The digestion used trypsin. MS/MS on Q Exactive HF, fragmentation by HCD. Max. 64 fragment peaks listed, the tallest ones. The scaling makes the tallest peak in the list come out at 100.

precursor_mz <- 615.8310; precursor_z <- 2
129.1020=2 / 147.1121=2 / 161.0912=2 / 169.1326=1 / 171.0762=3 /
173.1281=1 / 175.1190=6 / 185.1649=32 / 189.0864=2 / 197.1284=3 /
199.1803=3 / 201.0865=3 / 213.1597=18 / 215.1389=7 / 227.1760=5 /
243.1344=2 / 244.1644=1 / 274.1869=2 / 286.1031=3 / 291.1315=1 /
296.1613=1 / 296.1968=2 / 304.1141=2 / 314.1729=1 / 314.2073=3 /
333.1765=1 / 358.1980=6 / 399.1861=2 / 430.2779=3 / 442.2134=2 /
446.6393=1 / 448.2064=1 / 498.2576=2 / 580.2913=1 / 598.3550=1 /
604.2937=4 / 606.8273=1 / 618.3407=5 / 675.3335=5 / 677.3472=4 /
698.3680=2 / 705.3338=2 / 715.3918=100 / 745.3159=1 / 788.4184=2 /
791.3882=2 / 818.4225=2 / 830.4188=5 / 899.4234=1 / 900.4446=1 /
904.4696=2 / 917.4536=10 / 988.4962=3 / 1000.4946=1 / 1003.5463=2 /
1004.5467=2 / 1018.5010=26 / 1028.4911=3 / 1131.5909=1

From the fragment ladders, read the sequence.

Precursor record: m/z 615.8310 | charge 2+ | neutral mass 1229.647 Da.

The y series is read from the C-terminus and starts from water plus a proton (19.018):
y1 175.1190: +156.1012 = R
y2 274.1869: +99.0679 = V
y? 430.2779: +156.0910 = a gap (could be R, or G + V, in either order)
y? 618.3407: +188.0628 = a gap (could be G + M, or S + T, in either order)
y? 715.3918: +97.0511 = P
y? 830.4188: +115.0270 = D
y? 917.4536: +87.0348 = S
y? 1018.5010: +101.0474 = T
y? 1131.5909: +113.0899 = L/I
Subtracting the last y ion from MH+: 99.06 = V

From a start of one proton (1.007), the b ions read from the N-terminal end:
b2 213.1597: +212.1524 = a gap (could be L/I + V, in either order)
b3 314.2073: +101.0476 = T

Reading, N- to C-terminus: VLTSDP{188.0628}{156.0910}VR (unresolved stretches are given as masses). I and L are not distinguished.

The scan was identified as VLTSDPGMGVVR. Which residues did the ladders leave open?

- GM: calculated 188.062, observed 188.0628
- GV: calculated 156.090, observed 156.0910
Total: 1229.644 Da calculated, 1229.647 Da from the precursor.

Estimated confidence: 99%
Peak assignments: 161.0912 internal TS-28; 171.0762 internal TS-18; 175.1190 y1; 185.1649 a2; 189.0864 internal TS; 197.1284 internal LT-18; 213.1597 b2; 215.1389 internal LT; 274.1869 y2; 286.1031 internal TSD-18; 296.1968 b3-18; 304.1141 internal TSD; 314.2073 b3; 358.1980 y7^2+; 430.2779 y4; 442.2134 internal PGMGV; 498.2576 b5-18; 606.8273 precursor-18^2+; 618.3407 y6; 698.3680 y7-17; 715.3918 y7; 830.4188 y8; 917.4536 y9; 1000.4946 y10-18; 1018.5010 y10; 1131.5909 y11